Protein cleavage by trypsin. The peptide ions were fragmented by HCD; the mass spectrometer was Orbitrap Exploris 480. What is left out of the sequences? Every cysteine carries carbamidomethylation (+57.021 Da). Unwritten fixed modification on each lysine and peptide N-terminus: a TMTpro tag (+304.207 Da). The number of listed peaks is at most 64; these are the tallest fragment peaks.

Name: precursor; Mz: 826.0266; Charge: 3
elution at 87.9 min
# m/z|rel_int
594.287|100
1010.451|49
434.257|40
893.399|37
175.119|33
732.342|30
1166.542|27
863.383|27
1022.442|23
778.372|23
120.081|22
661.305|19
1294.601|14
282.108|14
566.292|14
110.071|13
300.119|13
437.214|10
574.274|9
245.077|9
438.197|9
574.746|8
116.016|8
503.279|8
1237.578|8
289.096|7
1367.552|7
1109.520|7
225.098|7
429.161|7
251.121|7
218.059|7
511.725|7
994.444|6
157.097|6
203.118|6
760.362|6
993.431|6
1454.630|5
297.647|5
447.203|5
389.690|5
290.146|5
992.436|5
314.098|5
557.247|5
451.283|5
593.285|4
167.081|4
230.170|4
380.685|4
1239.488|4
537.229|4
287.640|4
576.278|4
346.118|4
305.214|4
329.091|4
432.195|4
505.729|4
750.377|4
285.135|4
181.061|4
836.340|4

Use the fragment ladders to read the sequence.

The neutral mass of the precursor (m/z 826.0266, 3+) is 2475.058 Da.

y ions, from the C-terminus, starting at water plus a proton (19.018):
y1 175.119: +156.101 = R
y2 290.146: +115.027 = D
y3 437.214: +147.068 = F
y4 574.274: +137.060 = H
y5 661.305: +87.031 = S
y6 732.342: +71.037 = A
y7 863.383: +131.041 = M
y8 1010.451: +147.068 = F
y9 1109.520: +99.069 = V
y10 1166.542: +57.022 = G
y11 1237.578: +71.036 = A
y12 1294.601: +57.023 = G
y13 1454.630: +160.029 = C(+57.02)
Last y ion to whole peptide (MH+): 1021.44 = a stretch of undetermined residues

Here is the b series, read from the N-terminus and starting from a proton (1.007):
b1 434.257: +433.250 = E with the terminal +304.21
b2 594.287: +160.030 = C(+57.02)
b4 778.372: +184.085 = a gap (could be P + S, in either order)
b5 893.399: +115.027 = D
b6 1022.442: +129.043 = E
b8 1239.488: +217.046 = a gap (could be C(+57.02) + G, in either order)
b? 1367.552: +128.064 = a gap (could be Q, or A + G, in either order)

These steps get as far as EC<184.085>DECGAGVFMASHFDR, leaving the gaps open.

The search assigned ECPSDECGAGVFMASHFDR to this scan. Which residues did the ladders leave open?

184.085 Da is PS, whose residues add up to 184.085.
Its calculated mass is 2475.058 Da, and the precursor gives 2475.058.

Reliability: secure, 99%
Matched peaks: immonium H 110.071; immonium F 120.081; GV internal 157.097; y1 175.119; CG internal 218.059; SH internal 225.098; DE internal 245.077; PSD-H2O internal 282.108; HF internal 285.135; y4 2+ 287.640; CGA internal 289.096; y2 290.146; PSD internal 300.119; whole tag 305.214; CGAG internal 346.118; PSDE internal 429.161; y7 2+ 432.195; b1 434.257; y3 437.214; y8 2+ 505.729; y4-NH3 557.247; a2 566.292; y4 574.274; b2-H2O 576.278; b2 594.287; y5 661.305; y6 732.342; a4 750.377; b4-H2O 760.362; b4 778.372; y7 863.383; b5 893.399; y8-H2O 992.436; y8-NH3 993.431; a6 994.444; y8 1010.451; b6 1022.442; y9 1109.520; y10 1166.542; y11 1237.578; b8 1239.488; y12 1294.601; b10 1367.552; y13 1454.630